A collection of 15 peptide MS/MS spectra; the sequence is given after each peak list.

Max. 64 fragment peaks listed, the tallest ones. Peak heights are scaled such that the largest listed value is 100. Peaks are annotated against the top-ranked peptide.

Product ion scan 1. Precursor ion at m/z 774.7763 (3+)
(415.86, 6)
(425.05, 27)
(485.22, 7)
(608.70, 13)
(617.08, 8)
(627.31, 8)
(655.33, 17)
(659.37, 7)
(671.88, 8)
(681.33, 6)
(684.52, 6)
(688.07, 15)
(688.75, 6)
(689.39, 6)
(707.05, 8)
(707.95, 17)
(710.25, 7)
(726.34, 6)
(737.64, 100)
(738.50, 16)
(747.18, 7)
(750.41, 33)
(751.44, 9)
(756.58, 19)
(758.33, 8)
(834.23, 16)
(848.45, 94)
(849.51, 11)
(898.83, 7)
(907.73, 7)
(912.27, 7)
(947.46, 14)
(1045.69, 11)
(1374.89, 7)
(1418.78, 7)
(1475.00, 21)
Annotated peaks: b15++ (737.64) | y8 (848.45) | b9-H2O (750.41) | y8++ (425.05) | b15 (1475.00) | b8 (655.33) | y15++ (834.23) | y9 (947.46) | y8 13C (849.51) | y7 (751.44) | y12-H2O++ (671.88) | a8 (627.31) | b6 (485.22) | y12++ (681.33)
Candidate sequences:
1. SAAVGVGILPPNWLVPGSVYLGR [90%]
Modifications: none; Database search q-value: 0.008

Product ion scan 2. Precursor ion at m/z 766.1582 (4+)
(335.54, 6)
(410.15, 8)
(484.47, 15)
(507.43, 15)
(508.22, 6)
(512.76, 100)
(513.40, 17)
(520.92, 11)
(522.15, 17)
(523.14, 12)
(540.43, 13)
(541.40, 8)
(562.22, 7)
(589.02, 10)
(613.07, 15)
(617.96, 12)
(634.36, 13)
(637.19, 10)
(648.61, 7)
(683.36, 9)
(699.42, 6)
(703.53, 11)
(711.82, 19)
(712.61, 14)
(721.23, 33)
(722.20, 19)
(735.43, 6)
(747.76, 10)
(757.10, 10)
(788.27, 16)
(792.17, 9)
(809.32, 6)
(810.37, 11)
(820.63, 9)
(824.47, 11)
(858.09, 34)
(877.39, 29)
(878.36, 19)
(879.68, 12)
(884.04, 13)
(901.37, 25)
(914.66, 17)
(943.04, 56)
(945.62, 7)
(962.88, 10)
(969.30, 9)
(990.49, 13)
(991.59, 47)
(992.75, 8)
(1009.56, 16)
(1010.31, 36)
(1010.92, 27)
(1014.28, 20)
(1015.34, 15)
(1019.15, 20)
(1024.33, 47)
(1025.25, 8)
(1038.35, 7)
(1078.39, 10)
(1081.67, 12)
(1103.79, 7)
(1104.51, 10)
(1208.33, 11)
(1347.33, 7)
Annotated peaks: y9++ (512.76) | y17++ (943.04) | y9 (1024.33) | b18-H2O++ (1010.31) | y15++ (858.09) | y19+++ (721.23) | b8 (901.37) | b9 (1014.28) | y16++ (914.66) | b7 (788.27) | b9 13C (1015.34) | b15++ (884.04) | y18+++ (683.36) | y9 13C (1025.25) | y12++ (648.61) | y10++ (562.22)
Candidate sequences:
1. FQNDVALLLYGLYQQATVGPC(cam)NVPKPR [90%]
Modifications: carbamidomethylation on C21; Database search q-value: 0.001

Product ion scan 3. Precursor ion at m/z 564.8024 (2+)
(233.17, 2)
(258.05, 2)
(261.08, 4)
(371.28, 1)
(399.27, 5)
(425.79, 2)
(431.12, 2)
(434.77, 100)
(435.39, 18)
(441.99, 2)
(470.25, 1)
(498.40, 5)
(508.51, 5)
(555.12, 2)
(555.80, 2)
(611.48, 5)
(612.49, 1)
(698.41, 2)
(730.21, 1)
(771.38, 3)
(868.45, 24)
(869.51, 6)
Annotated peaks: y7++ (434.77) | y7 (868.45) | y7 13C (869.51) | y8++ (508.51) | y4 (498.40) | y5 (611.48) | y3 (399.27) | b2 (261.08) | y6 (771.38) | precursor-H2O++ (555.80) | a2 (233.17) | y5 13C (612.49)
Candidate sequences:
1. LFPC(cam)IVSHR [99%]
Modifications: carbamidomethylation on C4; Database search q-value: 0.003

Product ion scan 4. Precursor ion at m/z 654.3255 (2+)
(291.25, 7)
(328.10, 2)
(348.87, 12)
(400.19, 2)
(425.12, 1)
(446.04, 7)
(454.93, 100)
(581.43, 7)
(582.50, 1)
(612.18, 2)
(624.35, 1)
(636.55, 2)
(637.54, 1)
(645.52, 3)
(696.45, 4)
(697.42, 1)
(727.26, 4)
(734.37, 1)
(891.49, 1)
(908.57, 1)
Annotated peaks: y7++ (454.93) | y4 (581.43) | y5 (696.45) | b8 (727.26) | precursor-H2O++ (645.52) | b5 (400.19) | y4 13C (582.50) | y5 13C (697.42)
Candidate sequences:
1. AAAADPDDLHRR [90%]
Modifications: none; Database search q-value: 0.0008

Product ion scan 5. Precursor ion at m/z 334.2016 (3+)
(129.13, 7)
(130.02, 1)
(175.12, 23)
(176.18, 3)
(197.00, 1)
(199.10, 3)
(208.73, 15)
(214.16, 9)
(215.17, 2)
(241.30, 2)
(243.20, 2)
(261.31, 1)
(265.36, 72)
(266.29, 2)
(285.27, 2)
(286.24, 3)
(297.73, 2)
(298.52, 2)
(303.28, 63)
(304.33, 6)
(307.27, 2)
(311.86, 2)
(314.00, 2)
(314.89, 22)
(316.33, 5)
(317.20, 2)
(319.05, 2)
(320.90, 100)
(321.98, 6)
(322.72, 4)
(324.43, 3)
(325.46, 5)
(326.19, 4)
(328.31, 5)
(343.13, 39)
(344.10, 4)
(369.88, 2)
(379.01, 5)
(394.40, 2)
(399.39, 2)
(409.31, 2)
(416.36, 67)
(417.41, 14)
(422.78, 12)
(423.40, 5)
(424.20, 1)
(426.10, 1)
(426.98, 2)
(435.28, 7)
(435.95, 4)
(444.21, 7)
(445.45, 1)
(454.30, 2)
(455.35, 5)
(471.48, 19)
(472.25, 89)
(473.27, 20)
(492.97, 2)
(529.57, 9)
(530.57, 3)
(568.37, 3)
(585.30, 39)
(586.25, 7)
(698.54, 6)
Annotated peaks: y5-H2O++ (320.90) | b4 (472.25) | y4++ (265.36) | y3 (416.36) | y2 (303.28) | b3 (343.13) | b5 (585.30) | y1 (175.12) | b4 13C (473.27) | y3++ (208.73) | y3 13C (417.41) | y7++ (422.78) | y4 (529.57) | b2 (214.16) | b5 13C (586.25) | a1 (129.13) | b6 (698.54) | b3-NH3 (326.19) | y2-NH3 (286.24) | y4 13C (530.57) | y2-H2O (285.27)
Candidate sequences:
1. RGEELLKR [99%]
Modifications: none; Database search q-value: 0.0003

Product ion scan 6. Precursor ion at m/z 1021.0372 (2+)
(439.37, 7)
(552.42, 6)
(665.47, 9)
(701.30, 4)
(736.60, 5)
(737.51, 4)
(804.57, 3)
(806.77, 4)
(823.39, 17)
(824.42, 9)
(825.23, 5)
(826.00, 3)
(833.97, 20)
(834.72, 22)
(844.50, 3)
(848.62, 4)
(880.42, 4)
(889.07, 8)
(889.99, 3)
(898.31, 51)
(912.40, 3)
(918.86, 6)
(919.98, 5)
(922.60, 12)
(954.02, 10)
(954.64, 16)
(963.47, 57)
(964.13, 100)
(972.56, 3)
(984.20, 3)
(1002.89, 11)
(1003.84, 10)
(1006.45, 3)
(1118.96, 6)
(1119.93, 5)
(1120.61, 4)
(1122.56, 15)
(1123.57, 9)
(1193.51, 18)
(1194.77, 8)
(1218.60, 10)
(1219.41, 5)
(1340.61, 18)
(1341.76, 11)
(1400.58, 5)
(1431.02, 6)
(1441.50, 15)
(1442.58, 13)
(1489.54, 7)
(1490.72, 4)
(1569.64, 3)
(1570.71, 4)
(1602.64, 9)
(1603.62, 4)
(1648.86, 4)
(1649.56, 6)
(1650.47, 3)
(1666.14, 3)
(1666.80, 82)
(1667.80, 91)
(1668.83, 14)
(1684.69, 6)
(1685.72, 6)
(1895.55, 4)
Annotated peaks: y15 13C (1667.80) | y15 (1666.80) | y17++ (963.47) | y16++ (898.31) | y15++ (833.97) | y12 (1340.61) | y11 (1193.51) | y7 (823.39) | y17-H2O++ (954.64) | y13 (1441.50) | y10 (1122.56) | y13 13C (1442.58) | y8 (922.60) | y12 13C (1341.76) | b11 (1218.60) | y7 13C (824.42) | y5 (665.47) | b15 (1602.64) | y10 13C (1123.57) | y3 (439.37) | b14 (1489.54) | y4 (552.42) | b11 13C (1219.41) | b6 (701.30) | b14 13C (1490.72) | y15-H2O (1648.86) | b15 13C (1603.62) | b9 (1006.45) | y14 (1569.64)
Candidate sequences:
1. DMKPQTFASLVSALLYEK [99%]
Modifications: none; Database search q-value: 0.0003

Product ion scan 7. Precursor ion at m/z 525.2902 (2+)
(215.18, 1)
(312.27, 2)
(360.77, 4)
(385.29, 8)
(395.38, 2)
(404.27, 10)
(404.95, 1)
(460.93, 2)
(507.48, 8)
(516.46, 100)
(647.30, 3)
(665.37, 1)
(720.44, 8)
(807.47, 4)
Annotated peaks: precursor-H2O++ (516.46) | y7++ (404.27) | y6 (720.44) | y3 (385.29) | y6++ (360.77) | y7 (807.47) | b6-H2O (647.30) | y8++ (460.93) | b6 (665.37) | a2 (215.18)
Candidate sequences:
1. ELSPTHPIR [99%]
Modifications: none; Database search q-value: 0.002

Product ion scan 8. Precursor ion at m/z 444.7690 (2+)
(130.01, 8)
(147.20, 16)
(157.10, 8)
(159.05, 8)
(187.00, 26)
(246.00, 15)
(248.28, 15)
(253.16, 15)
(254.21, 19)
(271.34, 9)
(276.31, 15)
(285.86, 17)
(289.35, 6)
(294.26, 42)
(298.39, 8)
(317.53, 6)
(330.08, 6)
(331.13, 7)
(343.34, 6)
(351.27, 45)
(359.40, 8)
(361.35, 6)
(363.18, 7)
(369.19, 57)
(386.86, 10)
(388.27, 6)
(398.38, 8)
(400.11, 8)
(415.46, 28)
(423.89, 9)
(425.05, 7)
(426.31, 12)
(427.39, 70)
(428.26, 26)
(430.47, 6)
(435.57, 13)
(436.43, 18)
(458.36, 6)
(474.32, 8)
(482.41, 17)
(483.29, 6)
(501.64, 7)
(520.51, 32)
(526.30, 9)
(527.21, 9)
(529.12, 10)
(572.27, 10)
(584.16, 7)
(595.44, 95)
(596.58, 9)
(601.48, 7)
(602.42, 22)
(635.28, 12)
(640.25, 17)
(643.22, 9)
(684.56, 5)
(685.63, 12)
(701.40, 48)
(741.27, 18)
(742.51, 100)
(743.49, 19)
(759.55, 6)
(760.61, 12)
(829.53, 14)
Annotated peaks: b6 (742.51) | b5 (595.44) | b3 (369.19) | b3-H2O (351.27) | y2 (294.26) | y4 (520.51) | b2 (254.21) | b6 13C (743.49) | b4 (482.41) | y1 (147.20) | y2-H2O (276.31) | b5 13C (596.58) | b4 13C (483.29)
Candidate sequences:
1. RPDIIFK [90%]
Modifications: none; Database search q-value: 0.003

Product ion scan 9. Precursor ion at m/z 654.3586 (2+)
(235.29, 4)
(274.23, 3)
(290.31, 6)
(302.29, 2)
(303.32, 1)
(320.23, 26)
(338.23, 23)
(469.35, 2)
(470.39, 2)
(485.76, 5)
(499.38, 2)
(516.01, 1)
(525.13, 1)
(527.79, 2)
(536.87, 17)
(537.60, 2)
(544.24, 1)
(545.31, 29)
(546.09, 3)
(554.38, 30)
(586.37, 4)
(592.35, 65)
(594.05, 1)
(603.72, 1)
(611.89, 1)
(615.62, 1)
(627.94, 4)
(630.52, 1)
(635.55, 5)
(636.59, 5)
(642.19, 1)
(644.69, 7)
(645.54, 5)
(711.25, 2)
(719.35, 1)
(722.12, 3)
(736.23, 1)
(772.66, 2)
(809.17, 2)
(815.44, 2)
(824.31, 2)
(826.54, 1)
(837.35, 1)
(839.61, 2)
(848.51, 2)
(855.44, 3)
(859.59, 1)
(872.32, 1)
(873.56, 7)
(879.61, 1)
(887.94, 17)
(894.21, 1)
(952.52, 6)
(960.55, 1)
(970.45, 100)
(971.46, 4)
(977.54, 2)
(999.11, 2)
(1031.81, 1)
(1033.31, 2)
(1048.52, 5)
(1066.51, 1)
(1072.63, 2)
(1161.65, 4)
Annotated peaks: y9 (970.45) | y10++ (554.38) | y10-H2O++ (545.31) | b3-H2O (320.23) | b3 (338.23) | y8 (873.56) | y9-H2O (952.52) | b10 (1048.52) | y9++ (485.76) | y9 13C (971.46) | b11 (1161.65) | y6 (586.37) | y8-H2O (855.44)
Candidate sequences:
1. SLHPTWSPAAIK [99%]
Modifications: none; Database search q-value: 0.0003

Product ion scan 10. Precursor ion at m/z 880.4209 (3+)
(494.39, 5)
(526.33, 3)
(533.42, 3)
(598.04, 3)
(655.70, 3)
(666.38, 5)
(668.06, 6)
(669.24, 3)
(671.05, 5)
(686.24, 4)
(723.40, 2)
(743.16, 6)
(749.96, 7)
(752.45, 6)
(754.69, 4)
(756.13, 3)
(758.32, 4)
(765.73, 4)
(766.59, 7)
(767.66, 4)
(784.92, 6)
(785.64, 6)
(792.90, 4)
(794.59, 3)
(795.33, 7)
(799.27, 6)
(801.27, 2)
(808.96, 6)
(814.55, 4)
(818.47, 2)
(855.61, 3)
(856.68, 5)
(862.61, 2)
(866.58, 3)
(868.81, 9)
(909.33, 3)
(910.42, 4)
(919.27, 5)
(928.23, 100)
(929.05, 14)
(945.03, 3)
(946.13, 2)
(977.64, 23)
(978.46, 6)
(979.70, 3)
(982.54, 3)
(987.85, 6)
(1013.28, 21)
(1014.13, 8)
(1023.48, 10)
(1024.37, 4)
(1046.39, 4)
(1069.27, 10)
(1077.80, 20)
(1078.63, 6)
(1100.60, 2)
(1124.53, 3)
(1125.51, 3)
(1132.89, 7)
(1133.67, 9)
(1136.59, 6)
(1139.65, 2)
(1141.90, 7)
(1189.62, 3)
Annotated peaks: y16++ (928.23) | y17++ (977.64) | y18++ (1013.28) | y19++ (1077.80) | y9 (1023.48) | y7 (795.33) | y10 (1136.59) | y4 (494.39) | y6 (666.38) | y9 13C (1024.37)
Candidate sequences:
1. EDIQEAVPHLHAYINNEGDTAFR [99%]
Modifications: none; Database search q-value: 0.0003

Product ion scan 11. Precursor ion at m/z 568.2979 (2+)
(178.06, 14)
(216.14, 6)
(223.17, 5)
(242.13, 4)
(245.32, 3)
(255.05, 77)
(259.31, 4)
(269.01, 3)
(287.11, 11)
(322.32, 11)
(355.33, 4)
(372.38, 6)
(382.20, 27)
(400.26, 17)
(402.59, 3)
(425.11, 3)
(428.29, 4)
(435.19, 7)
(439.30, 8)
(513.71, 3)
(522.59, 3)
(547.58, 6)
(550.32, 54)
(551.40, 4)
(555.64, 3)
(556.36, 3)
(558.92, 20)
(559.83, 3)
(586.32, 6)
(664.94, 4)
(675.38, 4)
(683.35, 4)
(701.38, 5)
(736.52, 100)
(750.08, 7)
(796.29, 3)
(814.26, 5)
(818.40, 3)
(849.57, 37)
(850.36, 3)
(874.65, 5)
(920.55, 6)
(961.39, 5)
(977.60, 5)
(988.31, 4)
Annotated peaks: y5 (736.52) | y4 (550.32) | y6 (849.57) | b5-H2O (382.20) | b5 (400.26) | b4 (287.11) | y2 (322.32) | y3 (435.19) | b3 (216.14) | y7 (920.55) | b6 (586.32) | y8 (977.60) | b7 (701.38) | b9 (961.39) | b8 (814.26) | b7-H2O (683.35) | y4 13C (551.40) | a4 (259.31) | b4-H2O (269.01) | b8-H2O (796.29)
Candidate sequences:
1. TGGALWDIFR [99%]
Modifications: none; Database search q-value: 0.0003

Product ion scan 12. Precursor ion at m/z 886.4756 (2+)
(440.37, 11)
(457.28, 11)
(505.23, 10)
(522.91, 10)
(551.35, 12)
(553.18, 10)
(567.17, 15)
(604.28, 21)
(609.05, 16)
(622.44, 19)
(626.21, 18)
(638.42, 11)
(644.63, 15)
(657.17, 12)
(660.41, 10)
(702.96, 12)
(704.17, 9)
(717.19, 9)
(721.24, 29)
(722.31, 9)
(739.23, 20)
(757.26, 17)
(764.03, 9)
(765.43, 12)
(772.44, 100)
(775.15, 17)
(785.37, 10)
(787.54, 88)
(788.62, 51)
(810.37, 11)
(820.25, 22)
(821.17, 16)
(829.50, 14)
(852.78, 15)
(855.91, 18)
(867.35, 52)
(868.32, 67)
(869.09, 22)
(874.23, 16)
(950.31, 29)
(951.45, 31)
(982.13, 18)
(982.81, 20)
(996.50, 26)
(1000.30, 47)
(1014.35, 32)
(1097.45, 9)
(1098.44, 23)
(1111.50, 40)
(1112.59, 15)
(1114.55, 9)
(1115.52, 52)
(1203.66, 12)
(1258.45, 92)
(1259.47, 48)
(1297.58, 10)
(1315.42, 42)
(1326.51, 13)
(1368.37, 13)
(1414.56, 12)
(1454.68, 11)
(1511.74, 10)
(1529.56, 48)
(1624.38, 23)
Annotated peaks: y8 (772.44) | y11 (1115.52) | y15 (1529.56) | b9 (1000.30) | y13 (1315.42) | y10 (1014.35) | y10-H2O (996.50) | y11-NH3 (1098.44) | y6 (604.28) | y16++ (829.50) | b13 (1368.37) | b6 (657.17) | y15++ (765.43) | y14 (1414.56) | b4 (457.28) | y13-H2O (1297.58) | y15-H2O (1511.74) | b10 (1097.45)
Candidate sequences:
1. NQDVSLTELPATVSAVK [99%]
Modifications: none; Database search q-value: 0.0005

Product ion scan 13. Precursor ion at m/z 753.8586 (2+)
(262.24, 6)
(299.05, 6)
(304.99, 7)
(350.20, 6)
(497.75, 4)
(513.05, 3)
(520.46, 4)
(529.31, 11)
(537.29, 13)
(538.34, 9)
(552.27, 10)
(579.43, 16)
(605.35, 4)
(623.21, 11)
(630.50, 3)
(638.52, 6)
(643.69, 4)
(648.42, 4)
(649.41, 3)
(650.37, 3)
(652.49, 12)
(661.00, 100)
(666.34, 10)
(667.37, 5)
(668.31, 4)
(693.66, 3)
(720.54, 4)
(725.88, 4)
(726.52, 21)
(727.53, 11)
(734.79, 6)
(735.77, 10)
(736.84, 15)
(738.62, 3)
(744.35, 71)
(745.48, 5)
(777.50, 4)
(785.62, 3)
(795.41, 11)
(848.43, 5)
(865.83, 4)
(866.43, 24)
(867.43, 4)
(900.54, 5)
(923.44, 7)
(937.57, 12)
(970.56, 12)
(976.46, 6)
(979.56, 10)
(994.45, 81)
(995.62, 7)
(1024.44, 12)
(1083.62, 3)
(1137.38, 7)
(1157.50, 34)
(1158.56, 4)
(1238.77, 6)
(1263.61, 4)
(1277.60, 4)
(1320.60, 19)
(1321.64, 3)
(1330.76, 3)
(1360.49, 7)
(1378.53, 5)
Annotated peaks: y11++ (661.00) | y9 (994.45) | y10 (1157.50) | y7 (866.43) | y11 (1320.60) | y10++ (579.43) | y4 (537.29) | b9 (970.56) | y8 (937.57) | y6 (795.41) | b6-H2O or b11++ (623.21) | y5 (666.34) | b5-H2O (552.27) | y9 13C (995.62) | b12 (1360.49) | b3 (350.20) | y9-H2O (976.46) | y2 (262.24) | y5 13C (667.37) | y7-H2O (848.43) | y6-H2O (777.50) | y5-H2O (648.42) | y7 13C (867.43) | y10 13C (1158.56) | y9++ (497.75) | y11 13C (1321.64)
Candidate sequences:
1. SVYYGAAEEFKDK [99%]
Modifications: none; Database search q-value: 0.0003

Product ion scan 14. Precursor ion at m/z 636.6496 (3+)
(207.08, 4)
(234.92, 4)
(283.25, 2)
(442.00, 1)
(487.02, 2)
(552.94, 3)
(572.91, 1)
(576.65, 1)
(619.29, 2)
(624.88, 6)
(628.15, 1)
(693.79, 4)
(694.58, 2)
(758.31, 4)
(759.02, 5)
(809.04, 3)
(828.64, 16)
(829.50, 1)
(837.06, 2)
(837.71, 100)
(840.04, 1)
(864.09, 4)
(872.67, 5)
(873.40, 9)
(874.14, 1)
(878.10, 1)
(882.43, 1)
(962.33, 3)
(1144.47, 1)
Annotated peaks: y15++ (837.71) | y15-H2O++ (828.64) | y16++ (873.40) | b2 (234.92) | y13++ (758.31) | a2 (207.08) | y12++ (693.79) | y14++ (809.04) | y10 (1144.47) | y8 (882.43)
Candidate sequences:
1. YAGTELEFDGSDHLILK [90%]
Modifications: none; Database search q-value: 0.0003

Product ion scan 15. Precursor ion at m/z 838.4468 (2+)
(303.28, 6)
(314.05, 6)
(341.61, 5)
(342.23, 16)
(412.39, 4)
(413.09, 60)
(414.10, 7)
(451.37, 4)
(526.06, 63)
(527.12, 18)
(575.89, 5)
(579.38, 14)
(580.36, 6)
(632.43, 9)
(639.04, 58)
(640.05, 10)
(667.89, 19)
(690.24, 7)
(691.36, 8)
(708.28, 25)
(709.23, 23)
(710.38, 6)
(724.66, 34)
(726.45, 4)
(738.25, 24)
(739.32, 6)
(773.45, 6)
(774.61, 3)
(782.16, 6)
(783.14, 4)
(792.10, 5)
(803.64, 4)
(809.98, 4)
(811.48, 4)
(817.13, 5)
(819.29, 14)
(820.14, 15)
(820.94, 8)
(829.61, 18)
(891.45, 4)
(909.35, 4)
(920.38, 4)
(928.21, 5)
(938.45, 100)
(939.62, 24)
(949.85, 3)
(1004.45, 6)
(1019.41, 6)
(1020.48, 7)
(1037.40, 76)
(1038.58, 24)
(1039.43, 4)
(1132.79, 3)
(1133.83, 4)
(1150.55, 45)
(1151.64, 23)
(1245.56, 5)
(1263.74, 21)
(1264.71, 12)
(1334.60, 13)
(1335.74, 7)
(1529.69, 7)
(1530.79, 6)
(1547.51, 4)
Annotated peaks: y7 (938.45) | y8 (1037.40) | b5 (526.06) | b4 (413.09) | b6 (639.04) | y9 (1150.55) | y12++ (724.66) | y5 (708.28) | y8 13C (1038.58) | y7 13C (939.62) | b7 (738.25) | y9 13C (1151.64) | y10 (1263.74) | y11++ (667.89) | b5 13C (527.12) | precursor-H2O++ (829.61) | b3 (342.23) | y4 (579.38) | y6-H2O (819.29) | y11 (1334.60) | y10 13C (1264.71) | b6 13C (640.05) | y10++ (632.43) | y5-NH3 (691.36) | y8-NH3 (1020.48) | b13 (1529.69) | y5-H2O (690.24) | y11 13C (1335.74) | b7 13C (739.32) | y8-H2O (1019.41) | y4 13C (580.36) | a3 (314.05) | b13 13C (1530.79) | y2 (303.28) | y9++ (575.89) | y10-H2O (1245.56) | y7-H2O (920.38) | a8 (811.48)
Candidate sequences:
1. (ac)-ADIALLVTEEFERK [99%]
Modifications: acetylation on the N-terminus; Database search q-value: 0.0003

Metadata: Sample: Oryza sativa. Proteolysis was carried out with trypsin. Acquisition was done on LTQ Orbitrap. Expect fragment mass errors of up to 0.5 m/z.